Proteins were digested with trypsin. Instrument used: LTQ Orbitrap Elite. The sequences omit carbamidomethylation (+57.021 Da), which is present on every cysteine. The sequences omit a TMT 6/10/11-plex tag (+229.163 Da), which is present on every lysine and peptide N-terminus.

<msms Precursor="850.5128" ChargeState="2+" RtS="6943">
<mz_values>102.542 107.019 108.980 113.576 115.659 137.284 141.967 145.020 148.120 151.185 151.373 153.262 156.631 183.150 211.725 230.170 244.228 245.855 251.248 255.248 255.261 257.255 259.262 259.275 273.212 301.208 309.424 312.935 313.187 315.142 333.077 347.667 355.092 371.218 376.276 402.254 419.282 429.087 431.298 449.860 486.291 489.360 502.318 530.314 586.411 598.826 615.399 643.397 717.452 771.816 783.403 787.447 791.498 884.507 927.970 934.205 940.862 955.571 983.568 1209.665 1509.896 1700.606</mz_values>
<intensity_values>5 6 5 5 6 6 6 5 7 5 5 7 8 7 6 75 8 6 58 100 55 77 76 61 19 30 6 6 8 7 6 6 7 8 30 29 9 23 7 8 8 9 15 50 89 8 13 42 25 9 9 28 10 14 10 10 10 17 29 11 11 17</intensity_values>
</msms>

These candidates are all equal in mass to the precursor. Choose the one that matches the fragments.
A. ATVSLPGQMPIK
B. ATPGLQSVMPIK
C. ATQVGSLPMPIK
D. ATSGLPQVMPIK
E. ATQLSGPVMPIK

E fits best. Match counts for b and y ions: 7 for A, 8 for B, 8 for C, 8 for D and 11 for E.

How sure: 99%
Fragment assignments: 230.170: cleaved tag | 273.212: a(1) | 301.208: b(1) | 376.276: y(1) | 402.254: b(2) | 489.360: y(2) | 502.318: a(3) | 530.314: b(3) | 586.411: y(3) | 615.399: a(4) | 643.397: b(4) | 717.452: y(4) | 787.447: b(6) | 884.507: b(7) | 955.571: a(8) | 983.568: b(8)